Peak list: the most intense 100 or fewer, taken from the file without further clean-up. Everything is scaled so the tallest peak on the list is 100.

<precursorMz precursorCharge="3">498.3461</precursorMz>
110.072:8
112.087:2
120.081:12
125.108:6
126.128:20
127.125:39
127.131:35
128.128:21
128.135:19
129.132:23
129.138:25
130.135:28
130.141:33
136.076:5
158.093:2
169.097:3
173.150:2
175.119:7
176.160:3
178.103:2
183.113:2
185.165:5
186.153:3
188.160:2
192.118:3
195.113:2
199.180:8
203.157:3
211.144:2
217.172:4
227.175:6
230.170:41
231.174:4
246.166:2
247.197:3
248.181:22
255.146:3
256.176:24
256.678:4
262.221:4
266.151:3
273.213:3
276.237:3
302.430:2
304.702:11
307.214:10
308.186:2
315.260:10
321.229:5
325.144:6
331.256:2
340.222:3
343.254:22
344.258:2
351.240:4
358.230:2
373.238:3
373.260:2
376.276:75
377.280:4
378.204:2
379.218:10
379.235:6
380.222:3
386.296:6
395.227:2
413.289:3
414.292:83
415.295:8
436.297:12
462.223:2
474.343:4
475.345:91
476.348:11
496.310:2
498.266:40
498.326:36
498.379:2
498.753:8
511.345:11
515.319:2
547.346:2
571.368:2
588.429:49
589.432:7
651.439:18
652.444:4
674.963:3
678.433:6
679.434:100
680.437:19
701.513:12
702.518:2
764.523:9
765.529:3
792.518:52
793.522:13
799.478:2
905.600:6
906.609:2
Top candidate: (+229.16)-IAPPALLLVK(+229.16)
Confidence: 99%
Mass error: +0.4 ppm; Bond coverage: 8 of 9; Neutral mass: 1492.016 Da; Order not fixed by the main ion series: P4-A5
Labelled peaks: tag reporter at 126.13, tag reporter at 127.13, tag reporter at 127.13, tag reporter at 128.13, tag reporter at 128.14, tag reporter at 129.13, tag reporter at 129.14, tag reporter at 130.14, tag reporter at 130.14, int AP at 169.10, int PP at 195.11, int LL-CO at 199.18, int LL at 227.18, intact tag at 230.17, intact tag 13C at 231.17, int APP at 266.15, a1 at 315.26, b1 at 343.25, b1 13C at 344.26, y1 at 376.28, y1 13C at 377.28, int PPAL at 379.24, a2 at 386.30, b2 at 414.29, b2 13C at 415.30, y2 at 475.35, y2 13C at 476.35, b3 at 511.35, y3 at 588.43, y3 13C at 589.43, a5 at 651.44, a5 13C at 652.44, b5 at 679.43, b5 13C at 680.44, y4 at 701.51, y4 13C at 702.52, a6 at 764.52, a6 13C at 765.53, b6 at 792.52, b6 13C at 793.52, b7 at 905.60, b7 13C at 906.61

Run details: The sample was sourced from Synechococcus elongatus PCC 7942 = FACHB-805. Recorded for this sample: strain: PCC 7942; method: TMT labelling, nanoLC-MS/MS Q Exactive HF-X, HCD DDA; mixed conditions: uninduced, 2 h induced, 4 h induced degron system (3 replicates each). Enzymatic digestion was performed using trypsin.